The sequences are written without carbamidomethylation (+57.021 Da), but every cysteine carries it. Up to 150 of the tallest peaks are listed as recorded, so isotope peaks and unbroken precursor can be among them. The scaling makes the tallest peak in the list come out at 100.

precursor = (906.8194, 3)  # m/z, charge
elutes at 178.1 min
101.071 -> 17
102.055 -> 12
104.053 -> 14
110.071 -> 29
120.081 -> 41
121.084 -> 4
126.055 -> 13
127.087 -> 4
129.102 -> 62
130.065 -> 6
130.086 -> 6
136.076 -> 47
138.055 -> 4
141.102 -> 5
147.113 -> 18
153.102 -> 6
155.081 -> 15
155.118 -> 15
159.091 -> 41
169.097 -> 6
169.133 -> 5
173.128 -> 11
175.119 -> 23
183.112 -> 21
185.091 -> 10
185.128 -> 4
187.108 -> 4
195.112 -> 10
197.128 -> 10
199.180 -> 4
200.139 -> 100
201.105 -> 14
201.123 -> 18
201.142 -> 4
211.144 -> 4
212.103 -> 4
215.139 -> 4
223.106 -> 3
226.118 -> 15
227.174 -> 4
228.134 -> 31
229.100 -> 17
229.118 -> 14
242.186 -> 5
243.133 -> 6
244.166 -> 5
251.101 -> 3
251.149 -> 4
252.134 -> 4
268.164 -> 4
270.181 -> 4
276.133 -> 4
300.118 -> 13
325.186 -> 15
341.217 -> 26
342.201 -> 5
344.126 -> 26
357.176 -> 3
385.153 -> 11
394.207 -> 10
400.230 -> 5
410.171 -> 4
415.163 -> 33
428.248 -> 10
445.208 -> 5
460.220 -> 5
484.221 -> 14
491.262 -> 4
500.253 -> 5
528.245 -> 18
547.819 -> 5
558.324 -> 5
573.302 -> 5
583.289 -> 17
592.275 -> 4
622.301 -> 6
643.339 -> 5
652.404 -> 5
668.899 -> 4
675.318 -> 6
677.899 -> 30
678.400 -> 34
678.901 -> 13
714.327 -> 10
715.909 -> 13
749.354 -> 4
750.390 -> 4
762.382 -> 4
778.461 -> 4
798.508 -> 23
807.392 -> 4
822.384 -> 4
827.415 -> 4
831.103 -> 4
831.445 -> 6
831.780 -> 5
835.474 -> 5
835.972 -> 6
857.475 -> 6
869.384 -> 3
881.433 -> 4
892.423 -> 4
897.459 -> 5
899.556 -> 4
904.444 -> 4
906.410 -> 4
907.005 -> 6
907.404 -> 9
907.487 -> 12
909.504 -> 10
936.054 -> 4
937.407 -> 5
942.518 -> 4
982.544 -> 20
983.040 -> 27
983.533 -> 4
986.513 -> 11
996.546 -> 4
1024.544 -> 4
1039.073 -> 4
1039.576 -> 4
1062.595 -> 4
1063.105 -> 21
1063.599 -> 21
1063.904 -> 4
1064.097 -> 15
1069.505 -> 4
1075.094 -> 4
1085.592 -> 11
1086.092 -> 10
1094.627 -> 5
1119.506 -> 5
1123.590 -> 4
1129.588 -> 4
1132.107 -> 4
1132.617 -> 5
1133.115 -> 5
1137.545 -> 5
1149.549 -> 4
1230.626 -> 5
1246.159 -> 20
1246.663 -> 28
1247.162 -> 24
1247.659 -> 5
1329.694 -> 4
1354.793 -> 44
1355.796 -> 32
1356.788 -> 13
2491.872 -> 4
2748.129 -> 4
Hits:
#1 NLPMDAIFFDSIPSGTLTPVKDLVK [fairly confident, 90%]
Mods: none; Elemental formula: C125H200N28O37S; Monoisotopic mass: 2717.4350 Da; Precursor mass error: +0.5 ppm; Intensity explained: 46%; Bonds covered: 10 of 24; Protein: Mis18-binding protein 1 (MIS18BP1, Q6P0N0); Protein positions: 23-47; Neutral mass: 2717.436 Da
Interpreted peaks:
mz,ion
104.053,M immonium
120.081,F immonium
121.084,F immonium iso1
129.102,y1-H2O
130.086,y1-NH3
147.113,y1
200.139,a2
201.142,a2 iso1
228.134,b2
325.186,b3
344.126,internal-PMD
410.171,internal-FFD
415.163,internal-PMDA
528.245,internal-PMDAI
652.404,internal-PVKDLV
668.899,y13-H2O++
675.318,internal-PMDAIF
677.899,y13++
678.400,y13++ iso1
678.901,y13++ iso2
798.508,y7
831.103,y23+++
831.445,y23+++ iso1
831.780,y23+++ iso2
835.474,y16++
835.972,y16++ iso1
899.556,y8
982.544,y18++
983.040,y18++ iso1
983.533,y18++ iso2
1039.073,y19++
1039.576,y19++ iso1
1123.590,y21-NH3++
1132.107,y21++
1132.617,y21++ iso1
1133.115,y21++ iso2
1246.159,y23++
1246.663,y23++ iso1
1247.162,y23++ iso2
1247.659,y23++ iso3
1354.793,y13
1355.796,y13 iso1
1356.788,y13 iso2

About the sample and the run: This sample is of Homo sapiens origin. Protein digestion was performed with trypsin. Fragmentation mode: HCD.